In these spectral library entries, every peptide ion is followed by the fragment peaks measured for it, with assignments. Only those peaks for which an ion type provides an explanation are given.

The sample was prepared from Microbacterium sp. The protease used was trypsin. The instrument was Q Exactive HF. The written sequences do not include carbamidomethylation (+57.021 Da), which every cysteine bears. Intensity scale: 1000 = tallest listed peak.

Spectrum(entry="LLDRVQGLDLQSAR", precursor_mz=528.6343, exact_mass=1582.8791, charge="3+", peak_mz=np.array([175.12,199.18,246.16,333.19,461.25,574.33,621.86,679.37,689.36,725.43,782.45,859.46,1010.56]), rel_int=np.array([1000,747,107,518,470,485,150,406,553,126,381,128,425]), ion=["y1","a2","y2","y3","y4","y5","y11^2","y12^2","y6","b6","b7","y8","b9"])
Match probability: 0.99

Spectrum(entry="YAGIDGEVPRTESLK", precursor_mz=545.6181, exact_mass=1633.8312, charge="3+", peak_mz=np.array([129.10,130.09,136.08,143.12,147.11,171.11,197.13,207.11,235.11,292.13,302.10,558.31,615.82,700.87,830.48,929.54,1115.61,1141.56,1230.64]), rel_int=np.array([77,82,1000,199,120,27,28,478,185,86,39,39,39,87,185,94,82,27,141]), ion=["y1-H2O","y1-NH3","Y immonium","internal GI-CO","y1","internal GI","internal VP","a2","b2","b3","internal DGE","y10^2","y11^2","y13^2","y7","y8","y10","b11-H2O","y11"])
Match probability: 0.99

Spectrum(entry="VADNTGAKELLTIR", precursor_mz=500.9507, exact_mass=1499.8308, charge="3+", peak_mz=np.array([143.12,171.11,175.12,389.25,615.42,744.46,872.56,1000.60]), rel_int=np.array([1000,231,488,227,208,669,195,444]), ion=["a2","b2","y1","y3","y5","y6","y7","y9"])
Match probability: 0.99

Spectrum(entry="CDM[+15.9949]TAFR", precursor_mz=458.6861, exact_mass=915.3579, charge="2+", peak_mz=np.array([133.04,175.12,248.07,258.05,276.06,322.19,359.10,393.23,423.11,476.26,494.27,577.31,641.31,692.33,756.34]), rel_int=np.array([1000,567,111,90,448,408,101,726,84,348,849,409,359,269,91]), ion=["a1","y1","a2","b2-H2O","b2","y2","b3-CH4SO","y3","b3","y4-H2O","y4","y5-CH4SO","y5","y6-CH4SO","y6"])
Match probability: 0.99